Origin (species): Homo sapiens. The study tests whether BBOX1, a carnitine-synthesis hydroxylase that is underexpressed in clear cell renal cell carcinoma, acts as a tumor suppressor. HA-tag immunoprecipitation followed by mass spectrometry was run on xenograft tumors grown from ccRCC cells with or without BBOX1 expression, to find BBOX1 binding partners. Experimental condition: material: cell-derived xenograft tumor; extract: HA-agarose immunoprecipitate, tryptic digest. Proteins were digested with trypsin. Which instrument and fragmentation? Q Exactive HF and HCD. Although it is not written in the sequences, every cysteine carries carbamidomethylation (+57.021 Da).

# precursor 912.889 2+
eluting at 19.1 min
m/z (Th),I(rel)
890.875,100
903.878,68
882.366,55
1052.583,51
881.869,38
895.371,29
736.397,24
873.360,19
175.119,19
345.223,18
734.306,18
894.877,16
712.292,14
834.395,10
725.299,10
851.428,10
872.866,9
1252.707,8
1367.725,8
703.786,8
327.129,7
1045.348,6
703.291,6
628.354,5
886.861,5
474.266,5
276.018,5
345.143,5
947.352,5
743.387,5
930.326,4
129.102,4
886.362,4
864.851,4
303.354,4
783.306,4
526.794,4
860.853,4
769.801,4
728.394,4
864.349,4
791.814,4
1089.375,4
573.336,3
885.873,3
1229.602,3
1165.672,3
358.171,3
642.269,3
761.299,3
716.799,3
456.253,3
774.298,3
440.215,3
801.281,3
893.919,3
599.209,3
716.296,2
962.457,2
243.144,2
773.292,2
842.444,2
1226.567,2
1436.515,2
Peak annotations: none
Ranked matches: unknown
Neutral mass: 1823.763 Da